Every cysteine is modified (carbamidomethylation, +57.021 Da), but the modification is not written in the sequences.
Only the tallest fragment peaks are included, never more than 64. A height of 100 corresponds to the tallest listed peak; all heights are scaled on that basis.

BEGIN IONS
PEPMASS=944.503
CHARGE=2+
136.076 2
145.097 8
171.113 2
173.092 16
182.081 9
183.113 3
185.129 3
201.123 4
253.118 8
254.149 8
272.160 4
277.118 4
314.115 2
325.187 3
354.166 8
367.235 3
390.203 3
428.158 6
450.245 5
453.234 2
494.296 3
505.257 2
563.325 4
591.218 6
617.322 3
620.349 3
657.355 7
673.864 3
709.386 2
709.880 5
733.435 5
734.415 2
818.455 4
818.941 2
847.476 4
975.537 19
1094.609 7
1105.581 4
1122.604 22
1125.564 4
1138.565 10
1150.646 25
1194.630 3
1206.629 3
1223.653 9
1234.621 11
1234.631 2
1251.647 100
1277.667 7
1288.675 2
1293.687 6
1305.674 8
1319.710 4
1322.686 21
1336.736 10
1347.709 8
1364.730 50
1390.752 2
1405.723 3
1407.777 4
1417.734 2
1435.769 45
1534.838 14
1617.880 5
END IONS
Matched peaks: 136.076 immonium Y, 145.097 TA-CO internal, 171.113 b2, 173.092 TA internal, 182.081 y1, 183.113 VT-H2O internal, 185.129 LA internal, 201.123 VT internal, 253.118 y2, 254.149 AVT-H2O internal, 272.160 AVT internal, 277.118 FE internal, 354.166 y3, 390.203 FEL internal, 450.245 b5, 453.234 y4, 563.325 b6, 617.322 b12-H2O++, 620.349 b7, 673.864 b13-H2O++, 709.386 b14-H2O++, 709.880 b14-NH3++, 733.435 b8, 847.476 b9, 975.537 b10, 1094.609 a11, 1105.581 b11-NH3, 1122.604 b11, 1223.653 a12, 1234.621 b12-NH3, 1251.647 b12, 1336.736 a13, 1347.709 b13-NH3, 1364.730 b13, 1407.777 a14, 1435.769 b14, 1534.838 b15, 1617.880 b16-H2O
Peptide: LGAAHLGLNQFELAVTAY (prob. 0.99)
Mods: none | Chemical formula: C87H134N22O25 | Monoisotopic mass: 1886.9890 Da | Bonds covered: 14 of 17 | Neutral mass: 1886.991 Da | Residues whose order the peaks leave open: L1-G2, A3-H5

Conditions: The sample was obtained from Arabidopsis thaliana. Sample conditions: strain: Col-0; material: root; treatment: biotin 150 µM, 1 h; extract: streptavidin pull-down of biotinylated proteins. The digest was prepared with trypsin. Acquisition was done on Q Exactive HF. Where isotope peaks gave a fragment's charge, it was converted to its singly charged m/z.